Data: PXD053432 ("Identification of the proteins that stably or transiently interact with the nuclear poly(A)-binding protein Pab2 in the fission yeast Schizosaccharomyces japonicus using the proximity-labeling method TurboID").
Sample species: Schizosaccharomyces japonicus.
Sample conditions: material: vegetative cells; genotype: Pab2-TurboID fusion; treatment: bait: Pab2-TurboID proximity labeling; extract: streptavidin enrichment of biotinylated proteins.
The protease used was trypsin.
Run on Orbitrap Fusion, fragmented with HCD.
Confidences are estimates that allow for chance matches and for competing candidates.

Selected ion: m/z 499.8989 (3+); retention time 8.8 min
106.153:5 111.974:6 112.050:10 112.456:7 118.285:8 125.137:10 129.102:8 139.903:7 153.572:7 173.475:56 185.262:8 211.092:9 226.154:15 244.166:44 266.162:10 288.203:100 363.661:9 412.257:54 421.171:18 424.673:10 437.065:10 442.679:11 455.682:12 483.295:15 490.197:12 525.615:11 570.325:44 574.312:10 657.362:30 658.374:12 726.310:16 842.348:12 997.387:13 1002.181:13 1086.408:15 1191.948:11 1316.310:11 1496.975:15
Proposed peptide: KHTEDDDSSAPAPK (high, 99%)
Monoisotopic mass: 1496.6743 Da; Bond coverage: 7 of 13; Species: Schizosaccharomyces japonicus; Order not fixed by the main ion series: K1-H2, T3-D6, P11-A12, P13-K14
Fragment matches: 129.102 y1-H2O+; 244.166 y2+; 266.162 b2+; 363.661 b6++; 412.257 y4+; 421.171 b7++; 455.682 b8-H2O++; 483.295 y5+; 570.325 y6+; 657.362 y7+; 726.310 b6+; 997.387 b9-H2O+